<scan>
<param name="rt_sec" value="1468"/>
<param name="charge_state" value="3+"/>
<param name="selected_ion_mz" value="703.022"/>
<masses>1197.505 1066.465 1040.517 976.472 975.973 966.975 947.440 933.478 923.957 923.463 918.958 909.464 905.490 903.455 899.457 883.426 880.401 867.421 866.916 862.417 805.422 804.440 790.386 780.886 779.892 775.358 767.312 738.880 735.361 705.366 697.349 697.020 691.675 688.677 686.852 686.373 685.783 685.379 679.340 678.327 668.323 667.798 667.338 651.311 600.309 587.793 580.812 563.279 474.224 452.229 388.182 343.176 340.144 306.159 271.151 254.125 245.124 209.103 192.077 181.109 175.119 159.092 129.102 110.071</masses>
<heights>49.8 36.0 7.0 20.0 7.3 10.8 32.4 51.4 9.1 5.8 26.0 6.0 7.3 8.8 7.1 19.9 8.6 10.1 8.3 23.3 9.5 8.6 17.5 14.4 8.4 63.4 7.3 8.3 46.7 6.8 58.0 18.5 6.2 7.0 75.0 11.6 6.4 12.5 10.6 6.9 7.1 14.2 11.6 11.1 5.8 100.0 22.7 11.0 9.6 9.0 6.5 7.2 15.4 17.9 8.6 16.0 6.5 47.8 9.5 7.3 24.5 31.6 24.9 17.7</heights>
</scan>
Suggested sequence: NRIYGTVEARPDWC(+71.04)ISR (90%)
PTMs: propionamide on C14
Chemical formula: C91H143N29O27S
Calculated mass: 2106.0429 Da
Bond coverage: 12 of 16
Protein match: Isoleucine--tRNA ligase (ileS, B2UM84)
Protein's organism: Akkermansia muciniphila
Order taken from the database: N1-R2, G5-T6, A9-R10, P11-D12
Identified fragments: Imm-W 159.092, y1+ 175.119, y2-NH3+ 245.124, b2-NH3+ 254.125, b2+ 271.151, y7++ 474.224, b10++ 580.812, y9++ 587.793, b12++ 686.852, precursor-H2O+++ 697.020, precursor-NH3+++ 697.349, b6+ 705.366, y5+ 735.361, b13++ 779.892, y13++ 780.886, b7+ 804.440, y14++ 862.417, b14++ 866.916, b14++ 13C 867.421, a8+ 905.490, y15++ 918.958, b15++ 923.463, b15++ 13C 923.957, b8+ 933.478, y7+ 947.440, b16++ 966.975

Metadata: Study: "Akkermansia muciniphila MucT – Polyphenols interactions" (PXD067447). Derived from Akkermansia muciniphila ATCC BAA-835. The sample: strain: MucT (ATCC BAA-835); material: cells; medium: basal medium; treatment: vehicle control; time: 12 h. Protease: trypsin. Fragmentation by HCD; spectra measured on Orbitrap Exploris 480.